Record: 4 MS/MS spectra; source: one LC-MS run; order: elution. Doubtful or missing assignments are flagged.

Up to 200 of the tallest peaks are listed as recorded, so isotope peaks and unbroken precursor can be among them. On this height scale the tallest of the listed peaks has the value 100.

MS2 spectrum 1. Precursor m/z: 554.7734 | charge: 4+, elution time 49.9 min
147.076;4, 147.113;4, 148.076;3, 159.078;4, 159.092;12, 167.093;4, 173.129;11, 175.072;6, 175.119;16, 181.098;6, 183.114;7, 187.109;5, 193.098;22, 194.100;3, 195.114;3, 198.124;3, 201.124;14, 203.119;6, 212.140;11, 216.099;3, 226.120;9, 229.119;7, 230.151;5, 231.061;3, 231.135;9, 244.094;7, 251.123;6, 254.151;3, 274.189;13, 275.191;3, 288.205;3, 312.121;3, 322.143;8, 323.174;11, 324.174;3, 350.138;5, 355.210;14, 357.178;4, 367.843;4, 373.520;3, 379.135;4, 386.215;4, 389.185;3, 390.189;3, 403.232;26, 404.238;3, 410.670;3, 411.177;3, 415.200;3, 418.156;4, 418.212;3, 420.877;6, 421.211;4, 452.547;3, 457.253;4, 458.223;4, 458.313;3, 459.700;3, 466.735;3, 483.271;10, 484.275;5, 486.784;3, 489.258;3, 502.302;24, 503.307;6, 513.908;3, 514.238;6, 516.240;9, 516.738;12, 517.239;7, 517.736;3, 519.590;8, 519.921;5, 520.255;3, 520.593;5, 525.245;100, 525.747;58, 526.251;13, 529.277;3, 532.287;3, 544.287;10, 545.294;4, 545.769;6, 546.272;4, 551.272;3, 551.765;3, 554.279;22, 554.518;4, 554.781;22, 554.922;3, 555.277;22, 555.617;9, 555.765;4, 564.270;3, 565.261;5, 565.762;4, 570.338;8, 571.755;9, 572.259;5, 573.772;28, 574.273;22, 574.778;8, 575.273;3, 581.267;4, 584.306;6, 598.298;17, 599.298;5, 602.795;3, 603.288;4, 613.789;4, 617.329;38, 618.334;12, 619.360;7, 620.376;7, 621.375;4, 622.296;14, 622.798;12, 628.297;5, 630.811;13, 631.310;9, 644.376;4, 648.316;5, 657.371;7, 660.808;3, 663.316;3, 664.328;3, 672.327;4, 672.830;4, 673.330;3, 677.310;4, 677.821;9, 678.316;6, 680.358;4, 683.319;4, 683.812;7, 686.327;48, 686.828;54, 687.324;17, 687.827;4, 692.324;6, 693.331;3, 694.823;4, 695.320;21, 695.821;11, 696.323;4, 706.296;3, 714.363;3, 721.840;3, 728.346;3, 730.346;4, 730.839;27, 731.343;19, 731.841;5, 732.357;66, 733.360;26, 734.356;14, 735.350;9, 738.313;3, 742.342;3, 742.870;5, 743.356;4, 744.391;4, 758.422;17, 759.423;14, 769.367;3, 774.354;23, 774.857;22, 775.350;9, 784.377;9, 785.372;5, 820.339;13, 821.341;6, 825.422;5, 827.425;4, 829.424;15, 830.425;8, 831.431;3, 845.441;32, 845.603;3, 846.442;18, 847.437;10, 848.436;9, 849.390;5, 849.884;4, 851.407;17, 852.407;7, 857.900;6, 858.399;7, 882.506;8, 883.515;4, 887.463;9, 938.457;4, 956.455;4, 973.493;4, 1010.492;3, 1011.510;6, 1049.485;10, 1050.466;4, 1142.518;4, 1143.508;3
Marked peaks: 175.119: y(1), 195.114: internal-PP, 198.124: internal-PQ-CO, 201.124: internal-ID-CO, 212.140: b(2)-H2O, 226.120: internal-PQ, 229.119: internal-ID, 230.151: b(2), 231.061: internal-DD, 274.189: y(2), 275.191: y(2) iso1, 323.174: internal-PPQ, 324.174: internal-PPQ iso1, 357.178: internal-QID, 403.232: y(3), 404.238: y(3) iso1, 415.200: b(11)(3+), 502.302: y(4), 503.307: y(4) iso1, 516.240: b(9)-H2O(2+), 525.245: b(9)(2+), 525.747: b(9)(2+) iso1, 526.251: b(9)(2+) iso2, 565.261: b(10)-NH3(2+), 565.762: b(10)-NH3(2+) iso1, 573.772: b(10)(2+), 574.273: b(10)(2+) iso1, 574.778: b(10)(2+) iso2, 584.306: y(10)(2+), 613.789: b(11)-NH3(2+), 617.329: y(5), 618.334: y(5) iso1, 622.296: b(11)(2+), 622.798: b(11)(2+) iso1, 677.821: b(12)-NH3(2+), 686.327: b(12)(2+), 686.828: b(12)(2+) iso1, 687.324: b(12)(2+) iso2, 687.827: b(12)(2+) iso3, 706.296: internal-PGNDH(+57.02)Q, 732.357: y(6), 733.360: y(6) iso1, 742.870: b(13)(2+), 827.425: y(7)-H2O, 845.441: y(7), 846.442: y(7) iso1, 849.390: b(15)-NH3(2+), 851.407: y(14)-NH3(2+), 857.900: b(15)(2+), 858.399: b(15)(2+) iso1, 973.493: y(8), 1049.485: b(9)
Top candidate: KTPGNDH(+57.02)QNPPQIDDVEVR - possible or KTPGND(+57.02)HQNPPQIDDVEVR - unlikely
The peaks do not settle the modification site.

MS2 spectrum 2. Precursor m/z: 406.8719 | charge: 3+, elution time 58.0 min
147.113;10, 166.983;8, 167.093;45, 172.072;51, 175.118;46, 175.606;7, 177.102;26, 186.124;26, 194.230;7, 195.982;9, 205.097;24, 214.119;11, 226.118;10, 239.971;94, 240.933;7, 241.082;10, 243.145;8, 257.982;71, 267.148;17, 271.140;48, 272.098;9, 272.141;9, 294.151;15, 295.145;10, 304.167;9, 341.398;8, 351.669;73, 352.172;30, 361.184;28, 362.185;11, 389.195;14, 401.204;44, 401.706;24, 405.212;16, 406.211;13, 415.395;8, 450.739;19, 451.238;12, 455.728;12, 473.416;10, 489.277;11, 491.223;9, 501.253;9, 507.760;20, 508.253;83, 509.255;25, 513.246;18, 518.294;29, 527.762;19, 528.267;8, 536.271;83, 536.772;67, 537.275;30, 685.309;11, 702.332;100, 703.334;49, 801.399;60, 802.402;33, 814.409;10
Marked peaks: 172.072: internal-GN, 175.118: y(1), 177.102: a(2), 186.124: internal-NV-CO, 205.097: b(2), 214.119: internal-NV, 271.140: internal-GNV, 272.141: internal-GNV iso1, 351.669: y(5)(2+), 352.172: y(5)(2+) iso1, 361.184: y(3), 362.185: y(3) iso1, 401.204: y(6)(2+), 401.706: y(6)(2+) iso1, 450.739: y(7)(2+), 451.238: y(7)(2+) iso1, 491.223: y(4)-NH3, 507.760: y(8)(2+), 508.253: y(4), 509.255: y(4) iso1, 527.762: y(9)-NH3(2+), 528.267: y(9)-NH3(2+) iso1, 536.271: y(9)(2+), 536.772: y(9)(2+) iso1, 537.275: y(9)(2+) iso2, 685.309: y(5)-NH3, 702.332: y(5), 703.334: y(5) iso1, 801.399: y(6), 802.402: y(6) iso1
Top candidate: FGNVVH(+57.02)FGER - likely

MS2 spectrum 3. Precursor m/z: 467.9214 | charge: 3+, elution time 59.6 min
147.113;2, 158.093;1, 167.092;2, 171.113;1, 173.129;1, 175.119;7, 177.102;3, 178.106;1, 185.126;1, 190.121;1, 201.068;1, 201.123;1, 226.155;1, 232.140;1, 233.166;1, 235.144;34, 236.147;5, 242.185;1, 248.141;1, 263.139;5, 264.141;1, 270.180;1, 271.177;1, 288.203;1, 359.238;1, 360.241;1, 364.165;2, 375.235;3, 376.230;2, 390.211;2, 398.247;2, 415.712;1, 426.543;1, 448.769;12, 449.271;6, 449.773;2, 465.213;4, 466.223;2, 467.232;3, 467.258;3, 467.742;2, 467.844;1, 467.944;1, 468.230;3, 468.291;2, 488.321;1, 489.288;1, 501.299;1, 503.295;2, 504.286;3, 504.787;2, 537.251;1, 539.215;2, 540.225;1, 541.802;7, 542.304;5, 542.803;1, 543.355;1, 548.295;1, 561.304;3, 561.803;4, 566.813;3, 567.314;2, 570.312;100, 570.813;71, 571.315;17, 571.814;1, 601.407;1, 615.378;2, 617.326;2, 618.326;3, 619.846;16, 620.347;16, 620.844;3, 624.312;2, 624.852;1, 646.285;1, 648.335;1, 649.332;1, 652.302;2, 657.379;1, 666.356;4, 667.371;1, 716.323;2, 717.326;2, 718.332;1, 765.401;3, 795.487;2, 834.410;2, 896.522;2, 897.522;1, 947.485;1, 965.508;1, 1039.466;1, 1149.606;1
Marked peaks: 158.093: y(1)-NH3, 173.129: internal-IS-CO, 175.119: y(1), 201.123: internal-IS, 235.144: a(2), 236.147: a(2) iso1, 263.139: b(2), 264.141: b(2) iso1, 271.177: y(2)-NH3, 288.203: y(2), 375.235: y(3), 398.247: y(6)(2+), 448.769: y(7)(2+), 449.271: y(7)(2+) iso1, 449.773: y(7)(2+) iso2, 488.321: y(4), 504.286: y(8)-H2O(2+), 504.787: y(8)-H2O(2+) iso1, 541.802: y(9)(2+), 542.304: y(9)(2+) iso1, 542.803: y(9)(2+) iso2, 561.304: y(10)-H2O(2+), 561.803: y(10)-NH3(2+), 570.312: y(10)(2+), 570.813: y(10)(2+) iso1, 571.315: y(10)(2+) iso2, 571.814: y(10)(2+) iso3, 601.407: y(5), 619.846: y(11)(2+), 620.347: y(11)(2+) iso1, 620.844: y(11)(2+) iso2, 795.487: y(6)
Top candidate: YVGGETH(+57.02)IISIR - probable

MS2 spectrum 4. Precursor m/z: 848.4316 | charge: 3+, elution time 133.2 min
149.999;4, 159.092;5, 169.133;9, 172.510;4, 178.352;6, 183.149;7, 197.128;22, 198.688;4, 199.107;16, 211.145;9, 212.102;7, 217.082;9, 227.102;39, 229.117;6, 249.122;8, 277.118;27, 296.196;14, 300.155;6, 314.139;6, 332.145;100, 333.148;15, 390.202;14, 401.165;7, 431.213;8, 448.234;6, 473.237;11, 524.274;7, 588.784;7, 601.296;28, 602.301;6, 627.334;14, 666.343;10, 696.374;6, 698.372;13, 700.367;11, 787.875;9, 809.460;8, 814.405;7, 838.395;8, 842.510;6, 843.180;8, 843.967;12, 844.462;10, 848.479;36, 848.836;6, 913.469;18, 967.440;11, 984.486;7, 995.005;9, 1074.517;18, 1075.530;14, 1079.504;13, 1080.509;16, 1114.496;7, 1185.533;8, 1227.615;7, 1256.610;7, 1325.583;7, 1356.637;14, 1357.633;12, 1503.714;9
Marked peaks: 217.082: y(2)-H2O, 249.122: a(2), 277.118: b(2), 296.196: internal-PVV, 314.139: y(3)-H2O, 332.145: y(3), 333.148: y(3) iso1, 390.202: b(3), 431.213: y(4), 524.274: internal-PPETV, 627.334: y(6), 698.372: y(7), 814.405: b(7), 913.469: b(8), 1356.637: b(13), 1357.633: b(13) iso1, 1503.714: b(14)
Top candidate: FELPPETVAAGDEFAASLAPVVPES - probable
Species: Arabidopsis thaliana
Specificity: one end was not made by the enzyme

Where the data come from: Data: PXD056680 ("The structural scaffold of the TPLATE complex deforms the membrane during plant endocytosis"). The sample was obtained from Arabidopsis thaliana. Purified TPLATE complex crosslinked with DSSO in solution, reduced, alkylated, Trypsin/LysC digested; nanoLC on 50 cm μPAC C18 column, Orbitrap Fusion Lumos data-dependent acquisition with stepped HCD. The proteins underwent trypsin digestion.